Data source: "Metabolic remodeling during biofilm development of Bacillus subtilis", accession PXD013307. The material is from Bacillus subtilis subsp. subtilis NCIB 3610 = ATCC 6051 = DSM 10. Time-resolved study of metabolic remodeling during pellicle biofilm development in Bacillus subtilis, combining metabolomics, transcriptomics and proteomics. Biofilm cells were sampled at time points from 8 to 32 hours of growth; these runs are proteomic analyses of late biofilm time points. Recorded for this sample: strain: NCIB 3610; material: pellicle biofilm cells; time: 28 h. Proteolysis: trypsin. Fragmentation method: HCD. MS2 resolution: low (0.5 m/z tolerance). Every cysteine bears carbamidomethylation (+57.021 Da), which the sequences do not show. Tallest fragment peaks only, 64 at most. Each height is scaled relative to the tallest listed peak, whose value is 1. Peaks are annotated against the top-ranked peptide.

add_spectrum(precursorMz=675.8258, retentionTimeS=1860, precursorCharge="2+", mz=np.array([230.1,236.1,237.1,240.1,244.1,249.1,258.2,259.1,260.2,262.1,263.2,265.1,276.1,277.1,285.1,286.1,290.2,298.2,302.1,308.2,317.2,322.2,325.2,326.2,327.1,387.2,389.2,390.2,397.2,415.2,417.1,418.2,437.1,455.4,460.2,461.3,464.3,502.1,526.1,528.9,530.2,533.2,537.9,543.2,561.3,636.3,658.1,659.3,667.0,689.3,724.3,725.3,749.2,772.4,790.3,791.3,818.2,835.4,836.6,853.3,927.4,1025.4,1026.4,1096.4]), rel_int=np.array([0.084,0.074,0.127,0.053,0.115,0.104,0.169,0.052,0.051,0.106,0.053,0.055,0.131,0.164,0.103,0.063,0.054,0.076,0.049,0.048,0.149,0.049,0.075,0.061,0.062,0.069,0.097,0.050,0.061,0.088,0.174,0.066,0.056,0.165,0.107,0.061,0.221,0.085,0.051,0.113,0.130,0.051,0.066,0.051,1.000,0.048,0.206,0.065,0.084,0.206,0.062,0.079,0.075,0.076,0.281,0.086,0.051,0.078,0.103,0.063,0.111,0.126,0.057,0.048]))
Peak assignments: 249.1 a2, 277.1 b2, 290.2 y2, 317.2 y5^2, 418.2 y3, 455.4 y8-H2O^2, 464.3 y8^2, 528.9 y9-H2O^2, 533.2 a4, 537.9 y9^2, 543.2 b4-H2O, 561.3 b4, 667.0 precursor-H2O^2, 689.3 y6, 772.4 y7-H2O, 790.3 y7, 791.3 y7 13C, 927.4 y8
Best candidate: FEFHTGTLQDR
How sure: 99%
Mods: none
Theoretical neutral mass: 1349.6364 Da
Mass error: +0.5 ppm
Explained intensity: 45%
Species: Bacillus subtilis
Order not shown by the fragments: F1-E2, T7-L8, D10-R11